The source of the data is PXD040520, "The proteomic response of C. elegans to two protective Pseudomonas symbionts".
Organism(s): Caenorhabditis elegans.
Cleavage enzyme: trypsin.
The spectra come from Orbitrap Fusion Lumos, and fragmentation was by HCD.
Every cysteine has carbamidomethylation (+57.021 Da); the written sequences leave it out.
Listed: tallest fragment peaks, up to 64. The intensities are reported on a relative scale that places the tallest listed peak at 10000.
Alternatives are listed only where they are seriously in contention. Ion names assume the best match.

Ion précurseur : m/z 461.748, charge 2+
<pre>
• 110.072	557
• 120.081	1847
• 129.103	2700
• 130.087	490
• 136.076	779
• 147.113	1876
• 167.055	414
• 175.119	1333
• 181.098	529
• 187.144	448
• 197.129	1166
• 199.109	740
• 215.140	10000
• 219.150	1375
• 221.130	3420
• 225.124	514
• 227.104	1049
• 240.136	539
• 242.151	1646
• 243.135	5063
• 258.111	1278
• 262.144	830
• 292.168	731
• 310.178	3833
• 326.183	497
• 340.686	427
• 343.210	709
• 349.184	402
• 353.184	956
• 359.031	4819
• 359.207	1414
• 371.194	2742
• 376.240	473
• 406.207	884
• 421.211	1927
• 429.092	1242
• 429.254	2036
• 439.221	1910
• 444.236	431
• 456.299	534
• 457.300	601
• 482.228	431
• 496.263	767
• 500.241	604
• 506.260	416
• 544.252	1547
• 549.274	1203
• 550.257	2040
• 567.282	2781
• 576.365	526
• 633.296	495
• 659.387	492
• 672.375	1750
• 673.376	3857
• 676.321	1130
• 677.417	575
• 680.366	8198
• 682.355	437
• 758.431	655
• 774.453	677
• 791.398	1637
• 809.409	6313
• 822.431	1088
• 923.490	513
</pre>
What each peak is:
215.140	a2
680.366	y5
809.409	y6
243.135	b2
310.178	y2
567.282	y4
371.194	int. EIQ
129.103	y1-18
550.257	y4-17
421.211	y3-18
439.221	y3
147.113	y1
242.151	int. IQ
791.398	y6-18
258.111	int. QE
549.274	y4-18
353.184	int. EIQ-18
136.076	immonium Y
292.168	y2-18
500.241	int. EIQE
225.124	b2-18
130.087	y1-17
340.686	y5(2+)
Sequences that fit:
1. LEIQEYK	99%
Modifications: none
Elemental formula: C42H67N9O14
Monoisotopic mass: 921.4807 Da
Explained intensity: 58%
Backbone bonds with an ion: 6 of 6
Stretches of unproven order: none